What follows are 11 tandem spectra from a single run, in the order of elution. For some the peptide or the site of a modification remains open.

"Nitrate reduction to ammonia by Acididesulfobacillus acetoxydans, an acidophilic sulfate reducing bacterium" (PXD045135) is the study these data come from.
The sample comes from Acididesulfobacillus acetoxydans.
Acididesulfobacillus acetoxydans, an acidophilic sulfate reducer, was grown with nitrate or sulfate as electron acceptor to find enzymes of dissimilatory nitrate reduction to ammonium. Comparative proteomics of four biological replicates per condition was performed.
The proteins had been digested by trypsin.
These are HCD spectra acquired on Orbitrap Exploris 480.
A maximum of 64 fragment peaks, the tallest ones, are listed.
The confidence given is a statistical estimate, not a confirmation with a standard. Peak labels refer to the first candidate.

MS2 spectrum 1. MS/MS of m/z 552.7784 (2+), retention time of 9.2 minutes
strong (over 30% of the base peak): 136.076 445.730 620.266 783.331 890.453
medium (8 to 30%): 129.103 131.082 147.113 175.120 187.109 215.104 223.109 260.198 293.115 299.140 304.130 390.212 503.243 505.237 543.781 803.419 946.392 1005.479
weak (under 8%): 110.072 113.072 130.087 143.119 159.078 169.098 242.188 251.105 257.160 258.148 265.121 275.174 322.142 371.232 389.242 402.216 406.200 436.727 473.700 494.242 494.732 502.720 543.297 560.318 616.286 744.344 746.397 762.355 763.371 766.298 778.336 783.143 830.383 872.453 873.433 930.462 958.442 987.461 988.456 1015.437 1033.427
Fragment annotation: 147.11 (y1 +K) | 275.17 (y2 +Q) | 560.32 (y4 +RE) | 746.40 (y5 +W) | 803.42 (y6 +G) | 402.22 (y6²⁺) | 890.45 (y7 +S) | 445.73 (y7²⁺) | 1005.48 (y8 +D) | 503.24 (y8²⁺) | 215.10 (b2 +VD) | 830.38 (b7) | 958.44 (b8 +Q) | 129.10 (y1-H2O) | 130.09 (y1-NH3) | 257.16 (y2-H2O) | 258.15 (y2-NH3) | 873.43 (y7-NH3) | 436.73 (y7-H2O²⁺) | 987.46 (y8-H2O) | 988.46 (y8-NH3) | 494.24 (y8-H2O²⁺) | 494.73 (y8-NH3²⁺) | 187.11 (a2)
Best hit: VDSGWREQK (confident, 99%)
Calculated monoisotopic mass: 1103.5360 Da; Mass error: +5.7 ppm; Measured neutral mass: 1103.542 Da

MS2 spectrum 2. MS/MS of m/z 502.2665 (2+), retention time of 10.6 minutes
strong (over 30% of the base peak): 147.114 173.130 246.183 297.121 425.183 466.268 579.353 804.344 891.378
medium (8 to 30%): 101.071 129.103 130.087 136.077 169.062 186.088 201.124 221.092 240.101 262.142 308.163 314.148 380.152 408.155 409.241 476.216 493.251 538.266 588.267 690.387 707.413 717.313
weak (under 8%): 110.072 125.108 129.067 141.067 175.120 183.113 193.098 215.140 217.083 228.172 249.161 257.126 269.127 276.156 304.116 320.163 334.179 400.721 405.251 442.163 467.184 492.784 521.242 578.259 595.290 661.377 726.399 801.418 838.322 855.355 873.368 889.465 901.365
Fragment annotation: 147.11 (y1 +K) | 246.18 (y2 +V) | 466.27 (y4 +GY) | 579.35 (y5 +I) | 707.41 (y6 +Q) | 169.06 (b2 +[Glu->pyro-Glu]-EG) | 297.12 (b3 +Q) | 425.18 (b4 +Q) | 538.27 (b5 +I) | 595.29 (b6 +G) | 129.10 (y1-H2O) | 130.09 (y1-NH3) | 228.17 (y2-H2O) | 690.39 (y6-NH3) | 408.16 (b4-NH3) | 521.24 (b5-NH3) | 578.26 (b6-NH3) | 141.07 (a2) | 269.13 (a3) | 186.09 (GQ internal) | 193.10 (GY-CO internal) | 221.09 (GY internal) | 257.13 (QQ internal) | 314.15 (GQQ internal) | 320.16 (GYV internal) | 334.18 (IGY internal) | 101.07 (imm Q) | 136.08 (imm Y)
Best hit: [Glu->pyro-Glu]-EGQQIGYVK (likely, 75%)
Measured neutral mass: 1002.518 Da

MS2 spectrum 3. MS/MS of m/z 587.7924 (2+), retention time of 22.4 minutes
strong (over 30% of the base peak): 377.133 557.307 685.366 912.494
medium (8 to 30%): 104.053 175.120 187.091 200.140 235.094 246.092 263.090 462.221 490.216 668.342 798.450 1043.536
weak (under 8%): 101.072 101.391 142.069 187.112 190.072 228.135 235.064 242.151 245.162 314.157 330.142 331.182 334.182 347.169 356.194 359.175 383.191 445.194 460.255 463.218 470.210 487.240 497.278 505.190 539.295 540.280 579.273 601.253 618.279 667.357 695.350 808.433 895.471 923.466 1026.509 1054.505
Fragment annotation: -
Best hit: no peptide assigned
Measured neutral mass: 1173.570 Da

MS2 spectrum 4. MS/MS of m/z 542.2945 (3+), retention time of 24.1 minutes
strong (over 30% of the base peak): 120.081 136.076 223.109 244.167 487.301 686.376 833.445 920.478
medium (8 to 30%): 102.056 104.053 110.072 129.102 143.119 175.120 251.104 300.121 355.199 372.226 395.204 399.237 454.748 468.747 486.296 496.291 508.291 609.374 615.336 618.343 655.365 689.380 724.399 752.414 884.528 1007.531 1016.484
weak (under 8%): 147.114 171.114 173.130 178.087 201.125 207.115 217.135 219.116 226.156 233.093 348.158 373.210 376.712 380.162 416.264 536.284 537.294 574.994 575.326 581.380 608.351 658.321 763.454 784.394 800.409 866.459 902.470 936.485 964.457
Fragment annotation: 175.12 (y1 +R) | 416.26 (y3 +QI) | 487.30 (y4 +A) | 618.34 (y5 +M) | 689.38 (y6 +A) | 1016.48 (y9 +DT[Dehydrated]E) | 399.24 (b3 +RIE) | 496.29 (b4 +P) | 609.37 (b5 +L) | 724.40 (b6 +D) | 936.49 (b8 +T[Dehydrated]E) | 468.75 (b8²⁺) | 800.41 (y7-H2O) | 581.38 (a5) | 536.28 (p-H2O³⁺) | 102.06 (imm E) | 104.05 (imm M)
Best hit: RIEPLDT[Dehydrated]EAMAQIR (possible, 45%); else RIEPLDTE[Dehydrated]AMAQIR (possible, 40%)
Measured neutral mass: 1623.862 Da

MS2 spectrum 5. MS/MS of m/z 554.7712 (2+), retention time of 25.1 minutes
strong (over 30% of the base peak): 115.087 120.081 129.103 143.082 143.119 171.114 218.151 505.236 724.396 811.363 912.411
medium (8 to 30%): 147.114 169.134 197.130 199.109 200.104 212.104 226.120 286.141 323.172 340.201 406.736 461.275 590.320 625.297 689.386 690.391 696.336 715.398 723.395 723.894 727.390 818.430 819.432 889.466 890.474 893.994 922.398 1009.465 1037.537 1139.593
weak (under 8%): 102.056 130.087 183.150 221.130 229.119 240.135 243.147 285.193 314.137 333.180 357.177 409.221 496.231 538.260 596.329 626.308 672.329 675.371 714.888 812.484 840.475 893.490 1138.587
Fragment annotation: 409.22 (y3 +FSR) | 538.26 (y4 +E) | 625.30 (y5 +S) | 696.34 (y6 +A) | 811.36 (y7 +D) | 912.41 (y8 +T) | 1009.47 (y9 +P) | 505.24 (y9²⁺) | 197.13 (b2 +VP) | 496.23 (y9-H2O²⁺) | 169.13 (a2) | 314.14 (PTD internal) | 102.06 (imm E) | 120.08 (imm F)
Best hit: VPTDASEFSR (confident, 99%)
Calculated monoisotopic mass: 1107.5197 Da; Mass error: +7.4 ppm; Measured neutral mass: 1107.528 Da

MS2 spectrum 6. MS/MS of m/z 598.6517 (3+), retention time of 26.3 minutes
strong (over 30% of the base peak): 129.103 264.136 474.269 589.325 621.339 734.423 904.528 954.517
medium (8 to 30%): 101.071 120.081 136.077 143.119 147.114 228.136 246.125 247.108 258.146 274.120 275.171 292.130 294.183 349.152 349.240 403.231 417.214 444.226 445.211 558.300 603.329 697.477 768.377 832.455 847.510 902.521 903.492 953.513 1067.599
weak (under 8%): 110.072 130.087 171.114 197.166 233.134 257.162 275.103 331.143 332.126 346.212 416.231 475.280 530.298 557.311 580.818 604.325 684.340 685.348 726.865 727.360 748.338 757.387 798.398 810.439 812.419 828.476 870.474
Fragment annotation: 603.33 (y5) | 726.87 (y13²⁺) | 171.11 (b2 +GL) | 228.14 (b3 +G) | 143.12 (a2) | 120.08 (imm F) | 136.08 (imm Y) | 727.36 (y13²⁺+i)
Best hit: GLGLGADDYVTKPFSPR at M+1 (possible, 60%)
Measured neutral mass: 1792.933 Da (M+1 peak)

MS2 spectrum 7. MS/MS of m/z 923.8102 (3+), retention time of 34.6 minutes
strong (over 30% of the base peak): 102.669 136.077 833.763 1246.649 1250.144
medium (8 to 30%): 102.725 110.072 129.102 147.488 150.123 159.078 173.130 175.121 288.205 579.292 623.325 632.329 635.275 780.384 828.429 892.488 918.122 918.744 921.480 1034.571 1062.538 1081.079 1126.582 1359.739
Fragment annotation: 175.12 (y1 +R) | 579.29 (y4 +EQF) | 921.48 (y7 +TQI) | 1034.57 (y8 +I) | 1246.65 (y10 +PD) | 1359.74 (y11 +L) | 1062.54 (b11) | 623.33 (b13-NH3²⁺) | 110.07 (imm H)
Best hit: QPHQSSIVAGGVTM[Oxidation]LPDITQIEQFR at M+1 (likely, 80%)
Measured neutral mass: 2768.409 Da (M+1 peak)

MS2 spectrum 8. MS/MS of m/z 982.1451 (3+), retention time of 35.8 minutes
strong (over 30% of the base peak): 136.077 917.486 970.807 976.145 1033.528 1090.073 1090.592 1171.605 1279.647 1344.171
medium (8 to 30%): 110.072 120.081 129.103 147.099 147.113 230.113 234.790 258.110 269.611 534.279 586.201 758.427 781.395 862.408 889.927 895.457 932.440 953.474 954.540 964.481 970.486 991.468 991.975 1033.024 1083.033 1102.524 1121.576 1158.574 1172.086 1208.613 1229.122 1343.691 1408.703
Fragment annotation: -
Best hit: unknown
Measured neutral mass: 2943.413 Da

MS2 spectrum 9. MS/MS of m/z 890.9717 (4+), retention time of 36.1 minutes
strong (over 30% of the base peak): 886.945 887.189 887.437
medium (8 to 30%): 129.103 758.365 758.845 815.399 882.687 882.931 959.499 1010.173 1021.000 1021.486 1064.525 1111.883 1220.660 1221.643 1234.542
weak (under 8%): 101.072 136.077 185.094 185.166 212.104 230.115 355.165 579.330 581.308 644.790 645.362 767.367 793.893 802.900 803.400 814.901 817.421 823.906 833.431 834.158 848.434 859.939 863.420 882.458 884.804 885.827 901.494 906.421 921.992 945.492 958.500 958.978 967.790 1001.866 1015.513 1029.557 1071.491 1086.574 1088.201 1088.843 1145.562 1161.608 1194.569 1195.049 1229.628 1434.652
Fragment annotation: 901.49 (y8) | 1161.61 (y10 +PY) | 581.31 (y10²⁺) | 921.99 (y17²⁺) | 802.90 (b14²⁺) | 129.10 (y1-H2O) | 793.89 (b14-H2O²⁺) | 136.08 (imm Y) | 803.40 (b14²⁺+i)
Best hit: ALESHYARFEELGTIPLGLSVDPYPSKNAWAK at M+1 (possible, 60%)
Measured neutral mass: 3559.858 Da (M+1 peak)

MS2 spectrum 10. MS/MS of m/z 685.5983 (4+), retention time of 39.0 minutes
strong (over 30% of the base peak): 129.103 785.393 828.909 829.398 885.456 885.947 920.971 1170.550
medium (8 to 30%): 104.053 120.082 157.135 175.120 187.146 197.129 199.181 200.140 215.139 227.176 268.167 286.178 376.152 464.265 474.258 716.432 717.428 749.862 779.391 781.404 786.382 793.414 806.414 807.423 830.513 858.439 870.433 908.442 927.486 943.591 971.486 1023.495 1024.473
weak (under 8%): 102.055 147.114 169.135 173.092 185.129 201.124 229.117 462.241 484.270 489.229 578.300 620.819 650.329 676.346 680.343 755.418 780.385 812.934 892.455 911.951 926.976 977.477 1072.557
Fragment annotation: 147.11 (y1 +K) | 474.26 (y4 +PET) | 858.44 (y15²⁺) | 229.12 (b2 +DL) | 892.46 (b9) | 1023.50 (b10 +M) | 129.10 (y1-H2O) | 201.12 (a2) | 102.06 (imm E) | 104.05 (imm M)
Best hit: DLHEAVGGIMMLDGIEALRQDPETK at M+1 (possible, 45%)
Measured neutral mass: 2738.364 Da (M+1 peak)

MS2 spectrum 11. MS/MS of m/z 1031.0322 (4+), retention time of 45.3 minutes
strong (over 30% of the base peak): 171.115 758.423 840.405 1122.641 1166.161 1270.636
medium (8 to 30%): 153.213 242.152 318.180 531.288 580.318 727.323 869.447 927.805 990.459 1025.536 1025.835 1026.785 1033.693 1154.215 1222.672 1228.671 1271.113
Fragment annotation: 318.18 (y3 +NGK) | 531.29 (y5 +NV) | 758.42 (y8 +GGL) | 171.12 (b2 +IG) | 242.15 (b3 +A) | 1025.54 (b12) | 869.45 (y9-NH3)
Best hit: IGAPDAATGSLANEGKLVHDGYTLWQNLVNQQGGLNVNGK at M+1 (unlikely, 35%); else IGAPDAATGSLANEGKLVHDGYTLWQN[Deamidated]LVNQQGGLNVNGK (unlikely, 5%); else IGAPDAATGSLANEGKLVHDGYTLWQNLVN[Deamidated]QQGGLNVNGK (unlikely, 5%); else IGAPDAATGSLAN[Deamidated]EGKLVHDGYTLWQNLVNQQGGLNVNGK (unlikely, 5%)
Measured neutral mass: 4120.100 Da (M+1 peak)